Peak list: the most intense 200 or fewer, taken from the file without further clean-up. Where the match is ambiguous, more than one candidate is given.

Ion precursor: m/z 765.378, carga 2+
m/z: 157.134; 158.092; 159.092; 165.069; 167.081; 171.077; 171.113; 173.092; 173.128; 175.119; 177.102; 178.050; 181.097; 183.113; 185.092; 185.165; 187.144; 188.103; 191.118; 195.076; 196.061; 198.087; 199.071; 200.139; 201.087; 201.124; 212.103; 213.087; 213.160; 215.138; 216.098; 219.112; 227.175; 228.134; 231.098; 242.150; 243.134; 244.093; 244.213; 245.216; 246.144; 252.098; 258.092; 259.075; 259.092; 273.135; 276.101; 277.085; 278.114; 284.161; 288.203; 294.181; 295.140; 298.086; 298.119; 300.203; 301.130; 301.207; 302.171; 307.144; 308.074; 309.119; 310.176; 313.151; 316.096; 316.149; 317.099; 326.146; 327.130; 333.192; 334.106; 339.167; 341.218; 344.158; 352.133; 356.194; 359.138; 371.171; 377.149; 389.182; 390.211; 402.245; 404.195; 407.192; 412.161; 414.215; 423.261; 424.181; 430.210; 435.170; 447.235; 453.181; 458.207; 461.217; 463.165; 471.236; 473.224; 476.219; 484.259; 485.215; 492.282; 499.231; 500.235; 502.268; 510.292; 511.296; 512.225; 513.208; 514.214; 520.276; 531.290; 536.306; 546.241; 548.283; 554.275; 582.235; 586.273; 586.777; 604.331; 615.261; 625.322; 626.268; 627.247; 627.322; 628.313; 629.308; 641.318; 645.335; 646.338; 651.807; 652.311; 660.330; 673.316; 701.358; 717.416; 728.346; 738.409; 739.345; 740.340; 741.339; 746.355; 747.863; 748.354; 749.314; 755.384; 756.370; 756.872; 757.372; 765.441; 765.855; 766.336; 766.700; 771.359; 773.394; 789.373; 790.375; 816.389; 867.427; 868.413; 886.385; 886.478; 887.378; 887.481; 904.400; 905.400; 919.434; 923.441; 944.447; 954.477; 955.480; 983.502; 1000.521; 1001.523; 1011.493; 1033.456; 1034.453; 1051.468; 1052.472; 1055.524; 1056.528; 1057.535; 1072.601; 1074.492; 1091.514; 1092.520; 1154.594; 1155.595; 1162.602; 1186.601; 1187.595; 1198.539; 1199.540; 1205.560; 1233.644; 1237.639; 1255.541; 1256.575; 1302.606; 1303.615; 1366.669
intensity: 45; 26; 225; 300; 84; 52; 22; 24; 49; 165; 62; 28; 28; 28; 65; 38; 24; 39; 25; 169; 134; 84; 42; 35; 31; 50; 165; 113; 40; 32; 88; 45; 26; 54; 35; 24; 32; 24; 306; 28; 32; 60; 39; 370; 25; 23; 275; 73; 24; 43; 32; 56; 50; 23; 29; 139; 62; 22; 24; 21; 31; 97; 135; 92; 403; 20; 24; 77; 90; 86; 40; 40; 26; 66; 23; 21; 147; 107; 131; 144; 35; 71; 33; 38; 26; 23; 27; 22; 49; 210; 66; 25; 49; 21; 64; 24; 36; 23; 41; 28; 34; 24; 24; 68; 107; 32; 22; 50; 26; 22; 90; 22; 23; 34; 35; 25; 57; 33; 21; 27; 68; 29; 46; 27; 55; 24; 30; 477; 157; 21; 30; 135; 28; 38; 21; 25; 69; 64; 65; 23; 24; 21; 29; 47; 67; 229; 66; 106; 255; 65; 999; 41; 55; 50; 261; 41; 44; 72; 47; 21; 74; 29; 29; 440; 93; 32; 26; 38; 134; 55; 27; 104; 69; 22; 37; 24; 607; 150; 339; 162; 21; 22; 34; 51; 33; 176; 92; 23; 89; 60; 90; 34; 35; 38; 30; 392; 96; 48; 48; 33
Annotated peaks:
mz,ion
159.092,imm. W
188.103,a2
198.087,b2-H2O
199.071,b2-NH3
216.098,b2
295.140,internal PTN-H2O
313.151,internal PTN
326.146,b3-H2O
327.130,b3-NH3
333.192,y2
344.158,b3
356.194,internal NIQ
414.215,internal WNI
430.210,y3-NH3
447.235,y3
499.231,internal PTNW
512.225,b4-H2O
513.208,b4-NH3
514.214,b4-NH3 isotope
548.283,y4
626.268,b5-H2O
627.247,b5-NH3
627.322,y5-H2O
628.313,y5-NH3
645.335,y5
646.338,y5 isotope
740.340,b6-NH3
741.339,b6-NH3 isotope
755.384,y6-H2O
756.370,p-H2O 2+
756.872,p-H2O 2+ isotope
757.372,p-H2O 2+ 2nd isotope
773.394,y6
886.478,y7
887.481,y7 isotope
983.502,y8-NH3
1000.521,y8
1001.523,y8 isotope
1186.601,y9
1187.595,y9 isotope
Peptide call: QSQWNIQPTNWK (0.99)
Modified residues: none; Theoretical neutral mass: 1528.7423 Da; Backbone bonds with an ion: 9 of 11; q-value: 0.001; Protein match: Rap-GAP domain-containing protein (EHI_138990, B1N3Q0); Taxon: Entamoeba histolytica; Neutral mass: 1528.741 Da; Residues whose order the peaks leave open: Q1-S2, W11-K12
Further peaks fit a co-eluting peptide: EM(ox)GFFDEEENLR (2+, m/z 766.32): y1 175.119, b2 277.085, y2 288.203, b3 334.106, y3 402.245, y4 531.290, y5 660.330, y6 789.373, y7 904.400, y8 1051.468, y9 1198.539

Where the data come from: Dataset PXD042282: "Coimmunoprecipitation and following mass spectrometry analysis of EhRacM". The sample analysed here came from Entamoeba histolytica HM-1:IMSS. Sample details: strain: HM-1:IMSS; material: trophozoites; genotype: empty vector (pEhEx-HA mock); treatment: DSP crosslinking; medium: BIS medium; extract: anti-HA co-immunoprecipitation eluate. Proteolytic enzyme: trypsin. Note that the instrument was Orbitrap Fusion Lumos.